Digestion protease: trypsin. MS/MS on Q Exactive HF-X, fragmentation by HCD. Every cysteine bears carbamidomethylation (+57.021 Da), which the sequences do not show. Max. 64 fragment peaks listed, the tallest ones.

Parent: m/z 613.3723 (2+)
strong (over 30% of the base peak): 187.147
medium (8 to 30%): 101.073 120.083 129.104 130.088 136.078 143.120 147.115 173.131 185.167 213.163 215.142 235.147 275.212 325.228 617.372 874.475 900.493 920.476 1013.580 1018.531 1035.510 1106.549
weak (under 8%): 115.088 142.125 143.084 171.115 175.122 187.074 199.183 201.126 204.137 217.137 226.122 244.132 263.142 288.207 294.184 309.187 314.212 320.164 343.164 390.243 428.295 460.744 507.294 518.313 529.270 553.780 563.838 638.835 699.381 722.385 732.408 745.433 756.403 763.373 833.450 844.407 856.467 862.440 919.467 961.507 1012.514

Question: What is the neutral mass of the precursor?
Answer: M = (m/z − 1.00728) × 2 = 1224.730 Da.

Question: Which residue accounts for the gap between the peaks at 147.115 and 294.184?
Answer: The match is phenylalanine (F): gap 147.069, residue mass 147.068.

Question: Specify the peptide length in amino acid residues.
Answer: A total of 10 residues.

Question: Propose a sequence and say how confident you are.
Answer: VLISDKYLFK (very strong, 99%)

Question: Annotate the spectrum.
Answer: 147.115 -> y1, 294.184 -> y2, 900.493 -> y7, 1013.580 -> y8, 507.294 -> y8++, 563.838 -> y9++, 213.163 -> b2, 129.104 -> y1-H2O, 130.088 -> y1-NH3, 390.243 -> y3-NH3, 185.167 -> a2, 120.083 -> imm(F), 136.078 -> imm(Y)
Apparently also in the isolation window: TIVYGLDKDAVGIADSTDNIDKK (4+), giving 215.142 -> b2, 275.212 -> y2, 314.212 -> b3, 617.372 -> y5, 833.450 -> y7, 920.476 -> y8, 1035.510 -> y9, 1106.549 -> y10